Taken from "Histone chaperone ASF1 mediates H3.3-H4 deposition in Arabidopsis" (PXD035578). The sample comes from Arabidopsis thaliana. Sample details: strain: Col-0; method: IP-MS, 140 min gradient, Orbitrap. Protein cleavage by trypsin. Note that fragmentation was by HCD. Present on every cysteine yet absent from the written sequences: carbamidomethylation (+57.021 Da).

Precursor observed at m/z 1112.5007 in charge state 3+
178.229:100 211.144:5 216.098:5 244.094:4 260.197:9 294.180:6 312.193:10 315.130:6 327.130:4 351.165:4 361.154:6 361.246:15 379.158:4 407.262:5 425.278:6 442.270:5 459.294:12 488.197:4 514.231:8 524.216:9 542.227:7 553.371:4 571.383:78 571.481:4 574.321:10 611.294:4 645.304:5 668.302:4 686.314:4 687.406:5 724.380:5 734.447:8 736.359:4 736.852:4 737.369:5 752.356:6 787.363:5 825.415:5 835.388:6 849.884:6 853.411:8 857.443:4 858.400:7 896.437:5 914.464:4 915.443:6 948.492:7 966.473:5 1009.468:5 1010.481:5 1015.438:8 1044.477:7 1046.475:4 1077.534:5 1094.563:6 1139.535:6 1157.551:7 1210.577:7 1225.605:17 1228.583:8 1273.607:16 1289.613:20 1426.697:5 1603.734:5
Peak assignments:
m/z 216.098: a2
m/z 244.094: b2
m/z 260.197: y2
m/z 315.130: b3
m/z 327.130: int PDN
m/z 442.270: y4-NH3
m/z 459.294: y4
m/z 488.197: int ETQE
m/z 514.231: b10-NH3 2+
m/z 574.321: y5
m/z 645.304: y11 2+
m/z 668.302: b7-H2O
m/z 686.314: b7
m/z 687.406: y6
m/z 736.359: b14 2+
m/z 787.363: b8
m/z 849.884: b16-NH3 2+
m/z 858.400: b16 2+
m/z 1015.438: b19-NH3 2+
m/z 1044.477: b10
m/z 1077.534: y9
m/z 1139.535: b11-H2O
m/z 1157.551: b11
m/z 1210.577: b12-H2O
m/z 1225.605: y11-CH4SO
m/z 1228.583: b12
m/z 1289.613: y11
m/z 1603.734: y29 2+
Best hit: ENAGGKETQELAKDEDMAEPDNM(ox)EIDAQIK - 98%
Mods: oxidation on M23; Formula: C135H219N37O57S2; Theoretical neutral mass: 3334.4817 Da; Precursor error: -0.4 ppm; Matched intensity: 34%; Measured neutral mass: 3334.480 Da; Stretches of unproven order: G4-E7, Q9-E10, K13-D14, E15-D16, M17-E19, P20-D21, N22-E24, A27-Q28, I29-K30